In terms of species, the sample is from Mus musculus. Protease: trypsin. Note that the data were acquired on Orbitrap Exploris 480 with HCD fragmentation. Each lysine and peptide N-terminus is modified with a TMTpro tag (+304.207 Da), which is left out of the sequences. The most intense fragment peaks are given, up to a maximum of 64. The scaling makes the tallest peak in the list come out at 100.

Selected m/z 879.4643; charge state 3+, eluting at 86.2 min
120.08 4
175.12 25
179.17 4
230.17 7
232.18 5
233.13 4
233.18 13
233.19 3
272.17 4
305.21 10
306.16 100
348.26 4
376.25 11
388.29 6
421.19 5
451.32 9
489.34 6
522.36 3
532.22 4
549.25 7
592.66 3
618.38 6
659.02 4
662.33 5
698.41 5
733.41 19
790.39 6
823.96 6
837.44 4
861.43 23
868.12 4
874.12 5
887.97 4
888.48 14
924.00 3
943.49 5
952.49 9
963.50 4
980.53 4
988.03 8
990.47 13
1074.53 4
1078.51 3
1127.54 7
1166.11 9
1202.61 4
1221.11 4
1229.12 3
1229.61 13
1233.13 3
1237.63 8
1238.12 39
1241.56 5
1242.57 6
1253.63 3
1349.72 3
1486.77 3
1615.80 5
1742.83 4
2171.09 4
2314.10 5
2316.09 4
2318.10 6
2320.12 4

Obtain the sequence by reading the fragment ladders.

A neutral mass of 2635.371 Da follows from the precursor at m/z 879.4643 with charge 3+.

Stepping through the y ions from the C-terminus, beginning from water plus a proton (19.018):
y1 175.12: +156.10 = R
y2 306.16: +131.04 = M
y3 421.19: +115.03 = D
y4 549.25: +128.06 = Q
y5 662.33: +113.08 = L/I
y6 790.39: +128.06 = Q
y7 861.43: +71.04 = A
y8 990.47: +129.04 = E
y9 1127.54: +137.07 = H
Step from the last y ion to MH+: 1508.84 = a gap, not read here

b ladder from the N-terminus, baseline proton = 1.007:
b1 376.25: +375.24 = A with the terminal +304.21
b2 489.34: +113.09 = L/I
b3 618.38: +129.04 = E
b4 733.41: +115.03 = D
b6 963.50: +230.09 = a gap that could be E + T, or M + V

Between the cleavages of b 963.50 and y 1127.54, by the precursor mass: 546.35 = a gap that could be K(+304.21) + N

So far the sequence reads ALED<gap 230.09><gap 546.35>HEAQLQDMR, with masses in place of the unread parts. Mass does not tell L from I, so L stands for either.

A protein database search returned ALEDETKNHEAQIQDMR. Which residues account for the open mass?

ET weighs 230.090, for the gap of 230.09.
K(tmtpro)N weighs 546.345, for the gap of 546.35.
Calculated mass 2635.352 Da; observed 2635.371 Da.

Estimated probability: 99%
Ions assigned:
306.16: y2+
175.12: y1+
861.43: y7+
733.41: b4+
888.48: b10++
990.47: y8+
376.25: b1+
305.21: whole tag
1166.11: b15++
952.49: y13++
988.03: b12++
549.25: y4+
1127.54: y9+
823.96: b9++
790.39: y6+
618.38: b3+
489.34: b2+
662.33: y5+
421.19: y3+
943.49: y13-H2O++
698.41: b7++
532.22: y4-NH3+
887.97: y12++
837.44: y11++
963.50: b6+
1074.53: y15++
348.26: a1+
924.00: b11++